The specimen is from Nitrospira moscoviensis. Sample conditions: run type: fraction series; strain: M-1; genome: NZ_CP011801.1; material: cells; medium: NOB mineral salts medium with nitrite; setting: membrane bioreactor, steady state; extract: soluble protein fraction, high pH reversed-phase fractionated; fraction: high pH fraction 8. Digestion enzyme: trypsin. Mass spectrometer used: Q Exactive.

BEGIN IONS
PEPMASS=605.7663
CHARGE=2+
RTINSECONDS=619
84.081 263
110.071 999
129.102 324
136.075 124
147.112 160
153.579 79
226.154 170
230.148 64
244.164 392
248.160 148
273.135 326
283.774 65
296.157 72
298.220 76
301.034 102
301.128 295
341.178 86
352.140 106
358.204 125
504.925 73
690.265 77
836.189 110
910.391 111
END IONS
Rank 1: HYC(+57.02)QTYNPK
Estimated confidence: 99%
PTMs: carbamidomethylation on C3 | Chemical formula: C53H75N15O16S | Monoisotopic mass: 1209.5237 Da | Precursor mass error: -4.7 ppm | Cleavages seen: 5 of 8 | Order not fixed by the main ion series: H1-Y2, C3-T5
Assignments: [(84.081, "Imm-K-NH3"), (110.071, "Imm-H"), (129.102, "y1-H2O"), (136.075, "Imm-Y"), (147.112, "y1"), (226.154, "y2-H2O"), (244.164, "y2"), (273.135, "a2"), (301.128, "b2"), (341.178, "y3-NH3"), (358.204, "y3"), (690.265, "b5"), (910.391, "y7")]